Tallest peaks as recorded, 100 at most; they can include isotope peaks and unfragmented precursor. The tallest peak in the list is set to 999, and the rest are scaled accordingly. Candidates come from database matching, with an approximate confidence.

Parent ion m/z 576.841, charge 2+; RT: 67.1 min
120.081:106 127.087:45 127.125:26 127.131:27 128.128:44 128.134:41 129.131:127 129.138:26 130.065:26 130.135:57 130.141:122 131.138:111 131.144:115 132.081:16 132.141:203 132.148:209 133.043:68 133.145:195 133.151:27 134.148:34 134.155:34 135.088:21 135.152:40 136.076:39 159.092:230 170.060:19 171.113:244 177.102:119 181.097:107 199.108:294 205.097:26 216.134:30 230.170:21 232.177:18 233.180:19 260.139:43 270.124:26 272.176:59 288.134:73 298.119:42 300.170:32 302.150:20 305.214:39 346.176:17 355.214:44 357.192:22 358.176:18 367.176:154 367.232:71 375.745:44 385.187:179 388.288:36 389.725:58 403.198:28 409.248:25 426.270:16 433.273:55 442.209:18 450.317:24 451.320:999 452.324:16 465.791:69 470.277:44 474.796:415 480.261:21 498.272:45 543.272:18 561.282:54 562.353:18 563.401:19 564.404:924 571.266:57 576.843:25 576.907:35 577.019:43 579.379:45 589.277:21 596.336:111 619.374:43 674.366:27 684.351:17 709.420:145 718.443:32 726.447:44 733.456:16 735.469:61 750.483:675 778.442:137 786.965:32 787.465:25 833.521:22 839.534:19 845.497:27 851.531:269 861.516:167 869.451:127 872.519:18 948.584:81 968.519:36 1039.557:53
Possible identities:
* GFPTWLK(tmtpro): firm
Mods: a TMTpro tag on K7
Formula: C51[13C]7H86N10[15N]2O12
Theoretical neutral mass: 1151.6664 Da
Backbone bonds with an ion: 5 of 6
Protein: Ezrin (Ezr, P26040)
Position in protein: 54-60
Order taken from the database: G1-F2
Fragment matches: 120.081: imm F, 127.125: reporter ion, 127.131: reporter ion, 128.128: reporter ion, 128.134: reporter ion, 129.131: reporter ion, 129.138: reporter ion, 130.135: reporter ion, 130.141: reporter ion, 131.138: reporter ion, 131.144: reporter ion, 132.141: reporter ion, 132.148: reporter ion, 133.145: reporter ion, 133.151: reporter ion, 134.148: reporter ion, 134.155: reporter ion, 135.152: reporter ion, 159.092: imm W, 171.113: internal PT-28, 177.102: a2, 181.097: internal PT-18, 199.108: internal PT, 205.097: b2, 260.139: internal TW-28, 270.124: internal TW-18, 272.176: internal WL-28, 288.134: internal TW, 300.170: internal WL, 302.150: b3, 305.214: cleaved tag, 346.176: internal FPT, 385.187: b4-18, 403.198: b4, 426.270: y4(2+), 451.320: y1, 452.324: y1 iso1, 465.791: y5-18(2+), 474.796: y5(2+), 498.272: internal PTWL, 561.282: a5, 564.404: y2, 571.266: b5-18, 576.843: p(2+), 589.277: b5, 684.351: b6-18, 733.456: y3-17, 750.483: y3, 833.521: y4-18, 851.531: y4, 948.584: y5

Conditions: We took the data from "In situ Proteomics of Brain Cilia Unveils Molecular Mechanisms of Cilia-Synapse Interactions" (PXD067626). Source organism: Mus musculus. Recorded for this sample: extract: streptavidin-enriched biotinylated proteins; fraction: fraction 10. Digested with trypsin. The experiment used HCD for fragmentation.